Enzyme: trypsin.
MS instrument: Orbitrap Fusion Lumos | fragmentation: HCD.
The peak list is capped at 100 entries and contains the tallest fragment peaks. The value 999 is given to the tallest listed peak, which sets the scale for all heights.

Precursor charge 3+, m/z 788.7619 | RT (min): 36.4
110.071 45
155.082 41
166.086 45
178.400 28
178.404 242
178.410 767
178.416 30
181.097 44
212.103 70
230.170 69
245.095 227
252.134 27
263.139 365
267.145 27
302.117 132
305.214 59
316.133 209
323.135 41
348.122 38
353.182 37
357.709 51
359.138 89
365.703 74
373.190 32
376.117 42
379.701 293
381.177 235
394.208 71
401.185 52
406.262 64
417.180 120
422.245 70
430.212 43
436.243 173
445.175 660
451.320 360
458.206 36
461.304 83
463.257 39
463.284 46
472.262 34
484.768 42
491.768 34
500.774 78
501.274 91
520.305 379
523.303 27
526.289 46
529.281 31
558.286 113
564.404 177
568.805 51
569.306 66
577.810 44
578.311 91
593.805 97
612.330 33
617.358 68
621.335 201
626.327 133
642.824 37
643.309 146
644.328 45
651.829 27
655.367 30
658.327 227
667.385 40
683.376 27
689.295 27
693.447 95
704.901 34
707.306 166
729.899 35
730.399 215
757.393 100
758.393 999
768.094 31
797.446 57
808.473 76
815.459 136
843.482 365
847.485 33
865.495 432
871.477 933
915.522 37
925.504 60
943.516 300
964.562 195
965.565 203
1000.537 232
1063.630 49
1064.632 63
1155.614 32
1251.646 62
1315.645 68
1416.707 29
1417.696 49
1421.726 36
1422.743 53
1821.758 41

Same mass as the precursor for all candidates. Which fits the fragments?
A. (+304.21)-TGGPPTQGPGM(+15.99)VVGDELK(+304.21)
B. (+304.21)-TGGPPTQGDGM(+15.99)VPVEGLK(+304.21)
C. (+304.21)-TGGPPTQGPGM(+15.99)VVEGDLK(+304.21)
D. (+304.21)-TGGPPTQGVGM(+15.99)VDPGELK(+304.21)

A: (+304.21)-TGGPPTQGPGM(+15.99)VVGDELK(+304.21). Ion matches (b and y): 14 for A, 9 for B, 12 for C and 10 for D.

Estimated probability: 0.98
Marked peaks:
GGP internal	212.103
GPP internal	252.134
PGM(+15.99) internal	302.117
cleaved tag	305.214
GPPT internal	353.182
GPGM(+15.99) internal	359.138
PGM(+15.99)V internal	401.185
b1	406.262
y1	451.320
b2	463.284
b3	520.305
y2	564.404
b4	617.358
y3	693.447
b6-H2O	797.446
y4	808.473
b6	815.459
y5-H2O	847.485
y5	865.495
a7	915.522
b7-H2O	925.504
b7	943.516
y6	964.562
y6 isotope	965.565
b8	1000.537
y7	1063.630
y7 isotope	1064.632